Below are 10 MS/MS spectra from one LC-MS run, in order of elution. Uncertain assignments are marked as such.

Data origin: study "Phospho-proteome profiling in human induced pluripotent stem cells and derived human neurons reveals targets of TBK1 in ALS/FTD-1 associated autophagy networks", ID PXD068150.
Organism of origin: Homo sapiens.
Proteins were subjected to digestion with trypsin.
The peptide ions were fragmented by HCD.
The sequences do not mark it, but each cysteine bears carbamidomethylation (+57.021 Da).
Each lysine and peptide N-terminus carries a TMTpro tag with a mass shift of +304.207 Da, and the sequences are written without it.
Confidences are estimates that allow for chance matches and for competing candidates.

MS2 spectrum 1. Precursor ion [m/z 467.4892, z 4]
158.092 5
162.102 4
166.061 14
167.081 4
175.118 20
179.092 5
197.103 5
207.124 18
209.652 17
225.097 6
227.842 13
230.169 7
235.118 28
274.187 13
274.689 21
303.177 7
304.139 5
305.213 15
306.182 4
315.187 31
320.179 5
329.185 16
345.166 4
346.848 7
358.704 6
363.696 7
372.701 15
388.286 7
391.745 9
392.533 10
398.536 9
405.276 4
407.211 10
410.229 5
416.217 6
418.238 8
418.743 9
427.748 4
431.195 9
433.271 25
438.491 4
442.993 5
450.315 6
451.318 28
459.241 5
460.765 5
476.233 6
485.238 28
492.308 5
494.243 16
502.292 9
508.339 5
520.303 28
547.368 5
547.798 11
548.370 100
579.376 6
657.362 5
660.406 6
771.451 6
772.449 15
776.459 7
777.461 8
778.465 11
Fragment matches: 451.318 [y1], 548.370 [y2], 274.689 [y2 2+], 391.745 [y4 2+], 433.271 [b1], 520.303 [b2], 657.362 [b3], 329.185 [b3 2+], 372.701 [b4 2+], 416.217 [b5 2+], 502.292 [b2-H2O], 320.179 [b3-H2O 2+], 363.696 [b4-H2O 2+], 407.211 [b5-H2O 2+], 494.243 [b7-H3PO4 2+], 405.276 [a1], 492.308 [a2], 442.993 [precursor-H3PO4 4+], 197.103 [internal-SH-CO], 207.124 [internal-PH-CO], 225.097 [internal-SH], 235.118 [internal-PH], 305.213 [whole tag]
ID: QSHSSSS(+79.97)PHPK
Match confidence: low
Could also be: QSHS(+79.97)SSSPHPK [very low]; QSHSS(+79.97)SSPHPK [very low]; QSHSSS(+79.97)SPHPK [very low]
Positional isomers that this scan does not fully resolve.

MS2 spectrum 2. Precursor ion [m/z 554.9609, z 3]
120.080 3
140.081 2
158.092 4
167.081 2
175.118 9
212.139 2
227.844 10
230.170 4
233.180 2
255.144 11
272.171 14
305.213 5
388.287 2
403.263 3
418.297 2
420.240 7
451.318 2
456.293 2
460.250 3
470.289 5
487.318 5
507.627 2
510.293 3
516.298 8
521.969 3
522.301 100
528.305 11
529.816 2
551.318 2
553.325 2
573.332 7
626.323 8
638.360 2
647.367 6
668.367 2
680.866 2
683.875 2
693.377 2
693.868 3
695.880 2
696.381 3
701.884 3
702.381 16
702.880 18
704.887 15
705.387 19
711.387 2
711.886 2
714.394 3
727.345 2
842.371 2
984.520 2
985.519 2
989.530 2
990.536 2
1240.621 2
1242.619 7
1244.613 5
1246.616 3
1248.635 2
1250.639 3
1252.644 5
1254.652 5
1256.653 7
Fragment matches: 175.118 [y1], 272.171 [y2], 460.250 [y4], 420.240 [b1], 470.289 [b3 2+], 158.092 [y1-NH3], 255.144 [y2-NH3], 626.323 [y6-H3PO4], 529.816 [y7-H3PO4 2+], 573.332 [y8-H3PO4 2+], 553.325 [b5-H3PO4 2+], 647.367 [b7-H3PO4 2+], 522.301 [precursor-H3PO4 3+], 305.213 [whole tag]
ID: DSKPS(+79.97)STPR
Match confidence: high

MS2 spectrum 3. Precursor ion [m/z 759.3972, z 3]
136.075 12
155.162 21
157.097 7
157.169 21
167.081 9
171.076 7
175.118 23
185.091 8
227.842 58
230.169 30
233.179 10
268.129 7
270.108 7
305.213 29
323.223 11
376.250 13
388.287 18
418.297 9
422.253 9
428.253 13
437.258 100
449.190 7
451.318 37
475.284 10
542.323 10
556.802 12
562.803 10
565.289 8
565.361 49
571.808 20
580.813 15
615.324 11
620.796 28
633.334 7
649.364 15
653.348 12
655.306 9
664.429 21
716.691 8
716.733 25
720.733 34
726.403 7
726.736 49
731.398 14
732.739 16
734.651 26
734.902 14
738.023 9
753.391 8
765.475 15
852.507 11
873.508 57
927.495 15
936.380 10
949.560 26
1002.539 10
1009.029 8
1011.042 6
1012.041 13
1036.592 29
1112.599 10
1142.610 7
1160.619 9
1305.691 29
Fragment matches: 451.318 [y1], 565.361 [y2], 664.429 [y3], 765.475 [y4], 852.507 [y5], 949.560 [y6], 475.284 [y6 2+], 1036.592 [y7], 1305.691 [y10], 653.348 [y10 2+], 418.297 [b1], 620.796 [b8 2+], 873.508 [b5-H3PO4], 437.258 [b5-H3PO4 2+], 1142.610 [b8-H3PO4], 571.808 [b8-H3PO4 2+], 615.324 [b9-H3PO4 2+], 655.306 [b9-H2O 2+], 726.736 [precursor-H3PO4 3+], 753.391 [precursor-H2O 3+], 157.097 [internal-SP-CO], 167.081 [internal-SP-H2O], 185.091 [internal-SP], 270.108 [internal-PGD], 305.213 [whole tag]
ID: LREST(+79.97)PGDSPSTVNK
Match confidence: fairly high
Could also be: LRES(+79.97)TPGDSPSTVNK [very low]
Positional isomers that this scan does not fully resolve.

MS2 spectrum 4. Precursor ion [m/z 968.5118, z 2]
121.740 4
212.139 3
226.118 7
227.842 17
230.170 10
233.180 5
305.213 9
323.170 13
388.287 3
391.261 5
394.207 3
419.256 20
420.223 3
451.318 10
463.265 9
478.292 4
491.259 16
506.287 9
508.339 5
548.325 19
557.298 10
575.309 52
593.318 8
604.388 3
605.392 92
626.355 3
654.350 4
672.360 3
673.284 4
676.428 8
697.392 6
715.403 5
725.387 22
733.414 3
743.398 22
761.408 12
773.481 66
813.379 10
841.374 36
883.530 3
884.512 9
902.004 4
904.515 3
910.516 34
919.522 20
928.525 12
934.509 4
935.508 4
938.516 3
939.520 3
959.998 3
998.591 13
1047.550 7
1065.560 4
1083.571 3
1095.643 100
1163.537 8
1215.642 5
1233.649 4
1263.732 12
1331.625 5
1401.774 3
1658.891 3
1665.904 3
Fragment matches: 451.318 [y1], 508.339 [y2], 605.392 [y3], 676.428 [y4], 773.481 [y5], 998.591 [y7], 1095.643 [y8], 548.325 [y8 2+], 1263.732 [y10], 419.256 [b1], 506.287 [b2], 673.284 [b3], 841.374 [b5], 1163.537 [b8], 1331.625 [b10], 884.512 [y6-NH3], 575.309 [b3-H3PO4], 672.360 [b4-H3PO4], 743.398 [b5-H3PO4], 1065.560 [b8-H3PO4], 1233.649 [b10-H3PO4], 391.261 [a1], 478.292 [a2], 813.379 [a5], 919.522 [precursor-H3PO4 2+], 959.998 [precursor-NH3 2+], 226.118 [internal-PQ], 323.170 [internal-PPQ], 394.207 [internal-APPQ], 420.223 [internal-PPQP], 491.259 [internal-PAPPQ], 305.213 [whole tag]
ID: NSS(+79.97)PAPPQPAPGK
Match confidence: high

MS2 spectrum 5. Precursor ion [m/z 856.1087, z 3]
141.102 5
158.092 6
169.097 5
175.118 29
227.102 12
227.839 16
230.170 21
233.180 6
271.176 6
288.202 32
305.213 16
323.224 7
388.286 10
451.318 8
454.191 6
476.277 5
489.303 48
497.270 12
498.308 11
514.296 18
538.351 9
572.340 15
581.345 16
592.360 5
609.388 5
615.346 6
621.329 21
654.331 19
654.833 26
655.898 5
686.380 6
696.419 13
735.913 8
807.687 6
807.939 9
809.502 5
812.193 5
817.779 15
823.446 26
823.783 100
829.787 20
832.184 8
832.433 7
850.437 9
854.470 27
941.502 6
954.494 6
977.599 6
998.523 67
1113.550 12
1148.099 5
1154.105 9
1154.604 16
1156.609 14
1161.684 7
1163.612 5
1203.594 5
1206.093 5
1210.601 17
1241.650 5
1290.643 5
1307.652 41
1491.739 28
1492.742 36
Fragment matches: 175.118 [y1], 288.202 [y2], 514.296 [y4], 615.346 [y5], 686.380 [y6], 854.470 [y8], 941.502 [y9], 998.523 [y10], 1113.550 [y11], 1210.601 [y12], 1307.652 [y13], 654.331 [y13 2+], 1491.739 [y15], 476.277 [b2], 158.092 [y1-NH3], 271.176 [y2-NH3], 497.270 [y4-NH3], 977.599 [b4-H3PO4], 489.303 [b4-H3PO4 2+], 1161.684 [b6-H3PO4], 1241.650 [b6-H2O], 581.345 [b6-H3PO4 2+], 621.329 [b6-H2O 2+], 735.913 [b9-H3PO4 2+], 807.939 [b11-H3PO4 2+], 823.446 [precursor-H3PO4 3+], 850.437 [precursor-NH3 3+], 141.102 [internal-PA-CO], 169.097 [internal-PA], 227.102 [internal-PE], 454.191 [internal-PPDGS], 305.213 [whole tag], 654.833 [y13 2+ isotope], 1492.742 [y15 isotope]
ID: GNKS(+79.97)PSPPDGSPAATPEIR
Match confidence: high

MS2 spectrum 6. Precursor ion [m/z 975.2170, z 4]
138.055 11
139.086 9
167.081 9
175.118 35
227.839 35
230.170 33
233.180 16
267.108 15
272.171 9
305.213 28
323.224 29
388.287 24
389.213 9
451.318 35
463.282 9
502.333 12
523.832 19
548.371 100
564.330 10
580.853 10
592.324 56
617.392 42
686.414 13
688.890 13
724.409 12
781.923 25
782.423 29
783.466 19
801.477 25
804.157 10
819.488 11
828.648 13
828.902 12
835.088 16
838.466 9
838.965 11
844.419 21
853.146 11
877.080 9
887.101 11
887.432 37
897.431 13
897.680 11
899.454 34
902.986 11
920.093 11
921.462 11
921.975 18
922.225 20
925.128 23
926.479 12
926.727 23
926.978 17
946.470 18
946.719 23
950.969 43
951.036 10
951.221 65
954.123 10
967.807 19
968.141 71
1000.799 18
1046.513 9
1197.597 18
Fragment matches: 451.318 [y1], 548.371 [y2], 899.454 [y5], 523.832 [b4 2+], 580.853 [b5 2+], 688.890 [b7 2+], 724.409 [b8 2+], 781.923 [b9 2+], 838.466 [b10 2+], 902.986 [b11 2+], 617.392 [y3-H3PO4], 801.477 [y5-H3PO4], 305.213 [whole tag], 782.423 [b9 2+ isotope], 838.965 [b10 2+ isotope]
ID: KTAHNSEADLEES(+79.97)FNEHELEPSS(+79.97)PK
Match confidence: fairly high

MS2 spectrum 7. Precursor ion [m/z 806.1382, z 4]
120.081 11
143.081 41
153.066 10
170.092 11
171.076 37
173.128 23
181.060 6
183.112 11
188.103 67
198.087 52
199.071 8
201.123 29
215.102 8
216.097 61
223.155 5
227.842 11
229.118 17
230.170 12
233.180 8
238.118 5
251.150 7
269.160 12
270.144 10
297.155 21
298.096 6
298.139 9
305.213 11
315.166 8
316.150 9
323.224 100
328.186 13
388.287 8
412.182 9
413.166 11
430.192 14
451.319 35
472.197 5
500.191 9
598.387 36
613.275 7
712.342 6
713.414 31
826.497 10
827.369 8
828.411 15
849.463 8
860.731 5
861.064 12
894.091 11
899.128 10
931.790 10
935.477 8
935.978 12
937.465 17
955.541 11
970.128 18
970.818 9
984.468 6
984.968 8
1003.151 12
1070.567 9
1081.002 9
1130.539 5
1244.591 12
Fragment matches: 451.319 [y1], 598.387 [y2], 713.414 [y3], 826.497 [y4], 955.541 [y5], 1070.567 [y6], 935.477 [b14 2+], 120.081 [immonium F], 305.213 [whole tag], 935.978 [b14 2+ isotope]
ID: NTVDLVTTCHIHSSS(+79.97)DDEIDFK
Match confidence: very low
Could also be: NTVDLVT(+79.97)TCHIHSSSDDEIDFK [very low]; NT(+79.97)VDLVTTCHIHSSSDDEIDFK [very low]; NTVDLVTT(+79.97)CHIHSSSDDEIDFK [very low]
Positional isomers that this scan does not fully resolve.

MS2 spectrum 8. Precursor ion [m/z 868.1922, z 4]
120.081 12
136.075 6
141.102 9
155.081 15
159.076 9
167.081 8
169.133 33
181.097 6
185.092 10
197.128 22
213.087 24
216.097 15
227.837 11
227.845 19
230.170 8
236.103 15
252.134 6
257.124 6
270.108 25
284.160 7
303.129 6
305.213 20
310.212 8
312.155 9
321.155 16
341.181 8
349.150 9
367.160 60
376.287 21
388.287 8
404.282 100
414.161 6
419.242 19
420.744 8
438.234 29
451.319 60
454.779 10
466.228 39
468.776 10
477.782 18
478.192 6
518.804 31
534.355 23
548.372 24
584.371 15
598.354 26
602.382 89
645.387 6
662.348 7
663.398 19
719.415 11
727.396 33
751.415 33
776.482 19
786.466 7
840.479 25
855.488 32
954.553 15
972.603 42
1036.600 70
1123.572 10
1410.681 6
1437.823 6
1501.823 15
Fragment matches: 451.319 [y1], 598.354 [y2], 727.396 [y3], 840.479 [y4], 420.744 [y4 2+], 1036.600 [y6], 518.804 [y6 2+], 1501.823 [y11], 751.415 [y11 2+], 404.282 [b1], 602.382 [b3], 786.466 [b5], 1123.572 [b8], 1410.681 [b11], 534.355 [y2-CH4SO], 663.398 [y3-CH4SO], 776.482 [y4-CH4SO], 972.603 [y6-CH4SO], 1437.823 [y11-CH4SO], 719.415 [y11-CH4SO 2+], 584.371 [b3-H2O], 855.488 [b6-H3PO4], 954.553 [b7-H3PO4], 376.287 [a1], 155.081 [internal-PG], 159.076 [internal-AS], 167.081 [internal-PS-H2O], 169.133 [internal-VP-CO], 185.092 [internal-PS], 197.128 [internal-VP], 213.087 [internal-PD], 216.097 [internal-TN], 252.134 [internal-PGP], 257.124 [internal-QQ], 270.108 [internal-GPD], 303.129 [internal-TNS], 310.212 [internal-PVL], 312.155 [internal-PDV], 367.160 [internal-PGPD], 466.228 [internal-PGPDV], 305.213 [whole tag]
ID: VPTPSS(+79.97)VASAETNSQQPGPDVPVLEM(+15.99)K
Match confidence: fairly high
Could also be: VPTPS(+79.97)SVASAETNSQQPGPDVPVLEM(+15.99)K [very low]
Positional isomers that this scan does not fully resolve.

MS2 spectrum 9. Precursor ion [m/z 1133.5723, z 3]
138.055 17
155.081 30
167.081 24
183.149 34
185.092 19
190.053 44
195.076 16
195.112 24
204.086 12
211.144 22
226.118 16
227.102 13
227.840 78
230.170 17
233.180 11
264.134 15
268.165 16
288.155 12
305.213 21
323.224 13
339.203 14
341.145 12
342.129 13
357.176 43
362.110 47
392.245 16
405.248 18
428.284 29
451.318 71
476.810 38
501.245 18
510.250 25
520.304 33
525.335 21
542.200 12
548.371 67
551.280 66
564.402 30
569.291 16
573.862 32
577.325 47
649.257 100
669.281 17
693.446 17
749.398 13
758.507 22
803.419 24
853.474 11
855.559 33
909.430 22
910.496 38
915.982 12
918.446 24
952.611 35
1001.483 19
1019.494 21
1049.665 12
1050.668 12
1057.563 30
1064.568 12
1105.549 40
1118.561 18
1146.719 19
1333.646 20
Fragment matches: 451.318 [y1], 548.371 [y2], 758.507 [y4], 855.559 [y5], 428.284 [y5 2+], 952.611 [y6], 476.810 [y6 2+], 1049.665 [y7], 525.335 [y7 2+], 1146.719 [y8], 573.862 [y8 2+], 749.398 [b4], 909.430 [b5], 1105.549 [b7], 362.110 [internal-PS(+79.97)P], 405.248 [internal-PPPL], 305.213 [whole tag], 1050.668 [y7 isotope]
ID: ESEVCPVPTNS(+79.97)PS(+79.97)PPPLPPPPPLPK
Match confidence: medium
Could also be: ESEVCPVPT(+79.97)NS(+79.97)PSPPPLPPPPPLPK [very low]; ESEVCPVPT(+79.97)NSPS(+79.97)PPPLPPPPPLPK [very low]
Positional isomers that this scan does not fully resolve.

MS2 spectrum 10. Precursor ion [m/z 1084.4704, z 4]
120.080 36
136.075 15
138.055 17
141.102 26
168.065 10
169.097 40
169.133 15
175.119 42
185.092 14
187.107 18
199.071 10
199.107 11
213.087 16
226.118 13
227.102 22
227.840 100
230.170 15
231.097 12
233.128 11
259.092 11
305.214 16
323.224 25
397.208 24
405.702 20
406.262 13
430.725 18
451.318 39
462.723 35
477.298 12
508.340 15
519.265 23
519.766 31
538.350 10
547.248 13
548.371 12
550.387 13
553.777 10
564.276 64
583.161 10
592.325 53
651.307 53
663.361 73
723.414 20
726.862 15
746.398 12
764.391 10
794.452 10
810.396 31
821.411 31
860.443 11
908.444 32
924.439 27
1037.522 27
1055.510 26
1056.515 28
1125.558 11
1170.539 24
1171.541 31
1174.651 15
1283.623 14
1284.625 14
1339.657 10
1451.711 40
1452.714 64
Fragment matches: 175.119 [y1], 564.276 [y4], 651.307 [y5], 764.391 [y6], 821.411 [y7], 1055.510 [y9], 1170.539 [y10], 1283.623 [y11], 406.262 [b1], 477.298 [b2], 592.325 [b3], 663.361 [b4], 908.444 [b6], 547.248 [y4-NH3], 120.080 [immonium F], 136.075 [immonium Y], 305.214 [whole tag], 1056.515 [y9 isotope], 1171.541 [y10 isotope], 1284.625 [y11 isotope]
ID: TADAMNLS(+79.97)VDVESSQDGDSDEDTTPSLDFSGLSPYER
Match confidence: medium